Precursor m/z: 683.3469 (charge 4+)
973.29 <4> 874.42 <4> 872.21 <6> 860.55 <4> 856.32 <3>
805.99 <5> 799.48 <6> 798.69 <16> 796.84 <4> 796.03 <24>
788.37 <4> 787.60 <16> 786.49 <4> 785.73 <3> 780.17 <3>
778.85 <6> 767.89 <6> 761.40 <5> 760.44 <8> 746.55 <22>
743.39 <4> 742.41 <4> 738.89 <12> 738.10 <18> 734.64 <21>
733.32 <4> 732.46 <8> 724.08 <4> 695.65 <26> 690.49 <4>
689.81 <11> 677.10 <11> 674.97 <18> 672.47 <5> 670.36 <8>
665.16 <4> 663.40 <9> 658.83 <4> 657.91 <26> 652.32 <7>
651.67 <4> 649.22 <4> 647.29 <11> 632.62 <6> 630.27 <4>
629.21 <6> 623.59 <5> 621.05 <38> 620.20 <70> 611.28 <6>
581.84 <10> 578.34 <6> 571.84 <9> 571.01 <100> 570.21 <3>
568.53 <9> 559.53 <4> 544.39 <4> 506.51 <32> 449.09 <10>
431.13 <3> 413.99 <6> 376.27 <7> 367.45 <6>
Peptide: TSQNSELNNM[Oxidation]QDLVEDYK[TMT6plex]K[TMT6plex]
Probability: 0.99
Lower-ranked matches: none in contention
Molecular formula: C109[13C]8H190N28[15N]2O42S | Calculated monoisotopic mass: 2729.3584 Da | Precursor mass error: +0.0 ppm | Explained intensity: 49% | Cleavages seen: 13 of 18 | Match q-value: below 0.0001 | Protein match: Keratin, type II cytoskeletal 2 epidermal (KRT2, P35908) | Species: Homo sapiens | Residues whose order the peaks leave open: T1-N4, S5-E6, Y17-K18
Matched peaks: y(1) 376.27 | b(4) 431.13 | y(3) 2+ 449.09 | y(4) 2+ 506.51 | b(10) 2+ 568.53 | y(5) 2+ 571.01 | y(10) 3+ 581.84 | b(6)-H2O 629.21 | b(6) 647.29 | y(12) 3+ 657.91 | y(7) 2+ 677.10 | b(12) 2+ 689.81 | y(13) 3+ 695.65 | y(8) 2+ 734.64 | b(13) 2+ 746.55 | b(7) 760.44 | b(14) 2+ 796.03 | y(9) 2+ 798.69 | b(8) 874.42

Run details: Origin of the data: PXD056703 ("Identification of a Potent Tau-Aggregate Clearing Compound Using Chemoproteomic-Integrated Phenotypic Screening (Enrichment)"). Taxon: Homo sapiens. Recorded for this sample: strain: SH-SY5Y; material: cell lysate; extract: streptavidin enrichment of probe-labelled proteins. Cleavage enzyme: trypsin. Setup: Orbitrap Fusion Lumos, CID. Fragment m/z values are accurate only to about 0.5.